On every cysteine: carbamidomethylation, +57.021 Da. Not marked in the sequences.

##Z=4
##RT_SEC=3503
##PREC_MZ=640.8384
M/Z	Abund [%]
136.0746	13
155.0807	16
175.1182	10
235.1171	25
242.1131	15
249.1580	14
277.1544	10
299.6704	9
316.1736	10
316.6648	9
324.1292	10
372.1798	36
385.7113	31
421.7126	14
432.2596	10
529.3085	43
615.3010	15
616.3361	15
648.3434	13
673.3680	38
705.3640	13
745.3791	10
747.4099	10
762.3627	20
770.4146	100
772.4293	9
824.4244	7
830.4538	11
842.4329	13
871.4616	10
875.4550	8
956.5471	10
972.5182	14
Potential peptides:
1. HPVGSHQVPGLHSGVVTTPGSPSLGR (99%)
Modifications: none
Chemical formula: C111H178N36O34
Theoretical neutral mass: 2559.3306 Da
Precursor mass error: -2.4 ppm
Explained intensity: 75%
Bonds covered: 13 of 25
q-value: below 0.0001
Marked peaks: y8 = 770.4146, y5 = 529.3085, y7 = 673.3680, b7++ = 372.1798, y8++ = 385.7113, b2 = 235.1171, int(PG) = 155.0807, y6 = 616.3361, int(PGS) = 242.1131, b6 = 615.3010, y10 = 972.5182, b8++ = 421.7126, b8 = 842.4329, b3-H2O = 316.1736, y4 = 432.2596, y9 = 871.4616, b15++ = 745.3791, y1 = 175.1182, y6-H2O++ = 299.6704, b8-H2O = 824.4244

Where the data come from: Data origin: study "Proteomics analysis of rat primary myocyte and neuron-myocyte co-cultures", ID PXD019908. Organism: Rattus norvegicus. Enzyme used for proteolysis: trypsin. The peptides were measured on Q Exactive.